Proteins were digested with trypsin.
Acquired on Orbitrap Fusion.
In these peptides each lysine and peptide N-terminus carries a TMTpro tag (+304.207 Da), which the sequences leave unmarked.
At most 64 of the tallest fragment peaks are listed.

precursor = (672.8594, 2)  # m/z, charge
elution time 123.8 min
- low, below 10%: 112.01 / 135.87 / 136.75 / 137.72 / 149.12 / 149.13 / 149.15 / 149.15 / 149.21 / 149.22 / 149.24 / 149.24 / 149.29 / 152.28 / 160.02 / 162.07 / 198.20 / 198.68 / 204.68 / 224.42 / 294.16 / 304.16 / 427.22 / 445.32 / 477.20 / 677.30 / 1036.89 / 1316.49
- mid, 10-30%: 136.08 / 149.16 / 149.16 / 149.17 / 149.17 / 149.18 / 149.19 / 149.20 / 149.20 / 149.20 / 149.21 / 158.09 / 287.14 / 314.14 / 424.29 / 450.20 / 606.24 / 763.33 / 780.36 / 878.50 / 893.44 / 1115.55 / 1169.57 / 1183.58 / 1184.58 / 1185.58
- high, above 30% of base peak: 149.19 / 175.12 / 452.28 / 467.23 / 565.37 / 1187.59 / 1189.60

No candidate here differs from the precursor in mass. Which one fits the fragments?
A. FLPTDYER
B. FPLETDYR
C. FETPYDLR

Answer: A

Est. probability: 0.95
Peak labels: 467.23 y3 | 175.12 y1 | 452.28 b1 | 565.37 b2 | 424.29 a1 | 763.33 y6-NH3 | 314.14 int. PTD | 136.08 immonium Y | 780.36 y6 | 878.50 b5 | 893.44 y7 | 450.20 y3-NH3 | 287.14 y2-NH3 | 606.24 int. PTDYE | 158.09 y1-NH3 | 304.16 y2 | 477.20 int. PTDY | 427.22 int. LPTD